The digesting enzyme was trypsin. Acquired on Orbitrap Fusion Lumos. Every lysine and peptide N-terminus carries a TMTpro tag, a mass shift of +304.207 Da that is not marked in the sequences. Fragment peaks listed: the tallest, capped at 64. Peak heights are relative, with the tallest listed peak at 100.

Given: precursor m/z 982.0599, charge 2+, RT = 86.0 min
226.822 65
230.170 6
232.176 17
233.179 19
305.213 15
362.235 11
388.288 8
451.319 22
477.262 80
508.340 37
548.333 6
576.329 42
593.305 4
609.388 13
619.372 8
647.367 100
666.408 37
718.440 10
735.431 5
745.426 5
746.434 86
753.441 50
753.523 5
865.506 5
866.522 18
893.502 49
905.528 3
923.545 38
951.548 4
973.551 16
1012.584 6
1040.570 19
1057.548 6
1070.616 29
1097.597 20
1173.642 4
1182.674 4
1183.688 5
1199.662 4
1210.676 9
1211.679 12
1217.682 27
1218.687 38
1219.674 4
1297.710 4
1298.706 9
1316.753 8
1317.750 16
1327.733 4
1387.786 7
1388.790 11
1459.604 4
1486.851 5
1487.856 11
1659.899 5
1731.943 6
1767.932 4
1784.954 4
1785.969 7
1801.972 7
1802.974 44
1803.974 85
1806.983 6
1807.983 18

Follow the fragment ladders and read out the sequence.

Taking the precursor at m/z 982.0599 with its charge of 2+, we get a neutral mass of 1962.105 Da.

From the C-terminus, the y series, with water plus one proton (19.018) as its origin:
y1 451.319: +432.301 = K(+304.21)
y2 508.340: +57.021 = G
y3 609.388: +101.048 = T
y4 666.408: +57.020 = G
y5 753.441: +87.033 = S
y6 866.522: +113.081 = L/I
y7 923.545: +57.023 = G
y8 1070.616: +147.071 = F
y9 1217.682: +147.066 = F
y10 1316.753: +99.071 = V
y11 1387.786: +71.033 = A
y12 1486.851: +99.065 = V
Final y -> MH+: 476.26 = maybe D + G, after taking off the terminal +304.21; order not shown

b ladder as read from the N-terminus, with a proton (1.007) as the base:
b1 362.235: +361.228 = G with the terminal +304.21
b2 477.262: +115.027 = D
b3 576.329: +99.067 = V
b4 647.367: +71.038 = A
b5 746.434: +99.067 = V
b6 893.502: +147.068 = F
b7 1040.570: +147.068 = F
b8 1097.597: +57.027 = G
b9 1210.676: +113.079 = L/I
b10 1297.710: +87.034 = S

The assignment is GDVAVFFGLSGTGK, and calculation gives its mass as 1962.107 Da. The steps do not tell L from I, so the letters chosen there are not shown by the ladders.

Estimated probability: 0.99
Annotated peaks: 305.21 tag ion | 362.24 b1 | 451.32 y1 | 477.26 b2 | 508.34 y2 | 548.33 a3 | 576.33 b3 | 609.39 y3 | 619.37 a4 | 647.37 b4 | 666.41 y4 | 718.44 a5 | 735.43 y5-H2O | 746.43 b5 | 753.44 y5 | 865.51 a6 | 866.52 y6 | 893.50 b6 | 905.53 y7-H2O | 923.55 y7 | 973.55 prec-NH3++ | 1040.57 b7 | 1070.62 y8 | 1097.60 b8 | 1182.67 a9 | 1199.66 y9-H2O | 1210.68 b9 | 1211.68 b9 iso1 | 1217.68 y9 | 1218.69 y9 iso1 | 1297.71 b10 | 1316.75 y10 | 1387.79 y11 | 1388.79 y11 iso1 | 1486.85 y12